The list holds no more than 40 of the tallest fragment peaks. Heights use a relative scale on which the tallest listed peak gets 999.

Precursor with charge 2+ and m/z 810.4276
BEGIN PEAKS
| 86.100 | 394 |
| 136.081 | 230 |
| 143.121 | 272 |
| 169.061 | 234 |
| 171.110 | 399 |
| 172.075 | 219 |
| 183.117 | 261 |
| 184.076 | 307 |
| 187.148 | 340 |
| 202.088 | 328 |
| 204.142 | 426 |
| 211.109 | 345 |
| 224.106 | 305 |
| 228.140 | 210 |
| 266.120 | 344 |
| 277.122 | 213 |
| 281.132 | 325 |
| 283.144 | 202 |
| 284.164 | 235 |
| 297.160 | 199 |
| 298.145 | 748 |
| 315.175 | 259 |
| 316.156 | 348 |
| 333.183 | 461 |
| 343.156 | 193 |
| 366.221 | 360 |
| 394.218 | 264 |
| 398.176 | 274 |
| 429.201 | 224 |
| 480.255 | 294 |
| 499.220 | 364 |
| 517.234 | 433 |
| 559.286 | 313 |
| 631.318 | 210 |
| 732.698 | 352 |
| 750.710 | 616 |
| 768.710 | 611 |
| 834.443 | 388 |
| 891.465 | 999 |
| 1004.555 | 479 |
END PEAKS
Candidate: DSINSVIGPGSIFEGK
Estimated confidence: firm, 99%
Formula: C71H114N18O25
Precursor error: +12.6 ppm
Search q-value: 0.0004
Neutral mass: 1618.841 Da
Ion assignments:
y(9): 891.465
b(3)-18: 298.145
y(10): 1004.555
y(3): 333.183
b(5): 517.234
y(2): 204.142
L/I immonium: 86.100
y(8): 834.443
b(5)-18: 499.220
b(3): 316.156
y(4): 480.255
y(3)-18: 315.175
internal-PGSIFE: 631.318

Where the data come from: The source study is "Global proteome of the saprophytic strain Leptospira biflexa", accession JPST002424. Conditions of this sample: organism: Leptospira biflexa; strain: serovar Patoc strain Patoc 1 (Paris); fraction: gel section 9. Proteins were cut into peptides with trypsin. The spectra were recorded on Q Exactive.